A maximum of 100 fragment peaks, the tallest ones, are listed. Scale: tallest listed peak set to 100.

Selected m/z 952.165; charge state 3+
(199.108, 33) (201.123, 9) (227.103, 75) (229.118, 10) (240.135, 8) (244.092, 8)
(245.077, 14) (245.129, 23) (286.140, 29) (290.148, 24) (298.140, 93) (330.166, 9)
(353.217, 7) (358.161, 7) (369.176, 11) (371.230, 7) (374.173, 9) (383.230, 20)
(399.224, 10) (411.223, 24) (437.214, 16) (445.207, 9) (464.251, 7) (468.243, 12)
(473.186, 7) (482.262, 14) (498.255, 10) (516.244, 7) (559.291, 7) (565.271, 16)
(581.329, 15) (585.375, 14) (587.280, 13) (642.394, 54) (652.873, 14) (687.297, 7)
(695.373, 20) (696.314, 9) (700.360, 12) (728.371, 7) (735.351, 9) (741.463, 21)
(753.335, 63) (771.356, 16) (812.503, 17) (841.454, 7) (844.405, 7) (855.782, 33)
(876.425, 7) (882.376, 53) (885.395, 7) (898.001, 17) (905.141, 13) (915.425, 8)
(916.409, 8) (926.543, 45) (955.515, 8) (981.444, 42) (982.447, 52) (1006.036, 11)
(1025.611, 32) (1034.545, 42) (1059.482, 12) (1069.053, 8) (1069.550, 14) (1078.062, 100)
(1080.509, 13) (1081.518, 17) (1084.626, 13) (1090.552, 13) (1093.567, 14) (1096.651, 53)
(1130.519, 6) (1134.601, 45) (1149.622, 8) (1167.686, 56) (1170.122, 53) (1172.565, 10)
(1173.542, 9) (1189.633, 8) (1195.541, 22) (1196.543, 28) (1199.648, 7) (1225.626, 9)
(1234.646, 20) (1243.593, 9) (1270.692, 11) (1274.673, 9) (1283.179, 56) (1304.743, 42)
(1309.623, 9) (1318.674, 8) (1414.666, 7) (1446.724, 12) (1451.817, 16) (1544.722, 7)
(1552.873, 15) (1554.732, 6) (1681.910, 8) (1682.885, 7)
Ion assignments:
199.11 → int PE-CO
201.12 → int LS
227.10 → int PE
229.12 → int DL
245.13 → int FP
290.15 → b3
298.14 → int PEA
330.17 → int TDL
358.16 → int DLE
371.23 → y7²⁺
374.17 → int FPE
411.22 → int PEAL
445.21 → int AFPE
498.26 → int PEALS
516.24 → b5
559.29 → a6
585.38 → y5
587.28 → b6
642.39 → y6
652.87 → y13²⁺
700.36 → b7
741.46 → y7
812.50 → y8
841.45 → y16²⁺
844.41 → b9
855.78 → y25³⁺
898.00 → y17²⁺
915.43 → b18²⁺
926.54 → y9
955.52 → y18²⁺
1006.04 → y19²⁺
1025.61 → y10
1034.55 → y20²⁺
1069.05 → y21-H2O²⁺
1069.55 → y21-NH3²⁺
1078.06 → y21²⁺
1096.65 → y11
1134.60 → y22²⁺
1167.69 → y12
1170.12 → y23²⁺
1225.63 → y24-H2O²⁺
1234.65 → y24²⁺
1274.67 → y25-NH3²⁺
1283.18 → y25²⁺
1304.74 → y13
1451.82 → y14
1552.87 → y15
1681.91 → y16
Possible peptides: {"AAFPEALSGTDLETFHAAVNAVGPSLIR": "confident, 99%"}
PTMs: none | Chemical formula: C128H200N34O40 | Calculated monoisotopic mass: 2853.4661 Da | Intensity explained: 61% | Backbone bonds with an ion: 21 of 27 | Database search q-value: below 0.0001 | From protein: Metal-dependent carboxypeptidase (MXAN_5988, Q1CZQ0) | Residues: 319-346 | Order taken from the database: A1-F3, P24-R28

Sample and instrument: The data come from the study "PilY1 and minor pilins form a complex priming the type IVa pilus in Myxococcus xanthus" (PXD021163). The sample was obtained from Myxococcus xanthus DK 1622. Recorded for this sample: strain: DK1622 derivative. Peptides were produced with trypsin as the protease. MS used: Q Exactive.